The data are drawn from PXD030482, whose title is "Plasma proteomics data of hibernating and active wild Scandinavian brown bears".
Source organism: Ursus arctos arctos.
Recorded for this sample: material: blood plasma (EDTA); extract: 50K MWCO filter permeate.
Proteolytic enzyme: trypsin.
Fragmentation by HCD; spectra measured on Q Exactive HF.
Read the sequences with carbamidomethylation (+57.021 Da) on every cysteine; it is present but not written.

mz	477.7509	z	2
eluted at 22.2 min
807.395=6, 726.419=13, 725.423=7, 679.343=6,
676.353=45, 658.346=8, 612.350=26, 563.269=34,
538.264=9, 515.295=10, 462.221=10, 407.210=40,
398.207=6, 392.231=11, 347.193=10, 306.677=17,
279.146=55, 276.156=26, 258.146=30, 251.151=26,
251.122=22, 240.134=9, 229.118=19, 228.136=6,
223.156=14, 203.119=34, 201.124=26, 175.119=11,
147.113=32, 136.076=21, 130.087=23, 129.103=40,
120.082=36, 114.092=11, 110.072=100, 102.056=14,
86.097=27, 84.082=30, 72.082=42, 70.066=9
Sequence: (+42.01)-VHLTGEEK (confident, 99%)
Mods: acetylation on the N-terminus
Molecular formula: C41H67N11O15
Theoretical neutral mass: 953.4818 Da
Precursor mass error: +5.7 ppm
Matched intensity: 67%
Backbone bonds with an ion: 6 of 7
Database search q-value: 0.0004
Precursor neutral mass: 953.487 Da
Assignments: 72.08 is V immonium, 84.08 is K-NH3 immonium, 86.10 is L/I immonium, 102.06 is E immonium, 110.07 is H immonium, 114.09 is a1, 129.10 is y1-H2O, 130.09 is y1-NH3, 147.11 is y1, 251.15 is a2, 258.15 is y2-H2O, 276.16 is y2, 279.15 is b2, 392.23 is b3, 398.21 is y7-H2O++, 407.21 is y7++, 462.22 is y4, 563.27 is y5, 658.35 is y6-H2O, 676.35 is y6, 679.34 is b6